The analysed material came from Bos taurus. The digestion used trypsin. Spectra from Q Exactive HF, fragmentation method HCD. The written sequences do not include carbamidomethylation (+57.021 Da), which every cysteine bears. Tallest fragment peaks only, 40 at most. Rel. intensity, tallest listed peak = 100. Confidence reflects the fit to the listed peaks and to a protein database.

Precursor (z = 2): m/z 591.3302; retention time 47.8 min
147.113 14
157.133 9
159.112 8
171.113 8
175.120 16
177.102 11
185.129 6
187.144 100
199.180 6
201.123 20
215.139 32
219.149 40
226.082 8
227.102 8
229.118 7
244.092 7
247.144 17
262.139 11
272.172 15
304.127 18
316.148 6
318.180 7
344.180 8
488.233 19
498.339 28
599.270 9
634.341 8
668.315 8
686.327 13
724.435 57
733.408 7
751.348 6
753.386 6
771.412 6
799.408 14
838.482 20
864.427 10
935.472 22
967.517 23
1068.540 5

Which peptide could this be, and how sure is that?
TLENPEPLLR
How sure: 0.99
Also possible: -

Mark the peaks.
175.120,y1
187.144,a2
215.139,b2
226.082,int EN-H2O
227.102,int PE
244.092,int EN
344.180,b3
498.339,y4
724.435,y6
838.482,y7
967.517,y8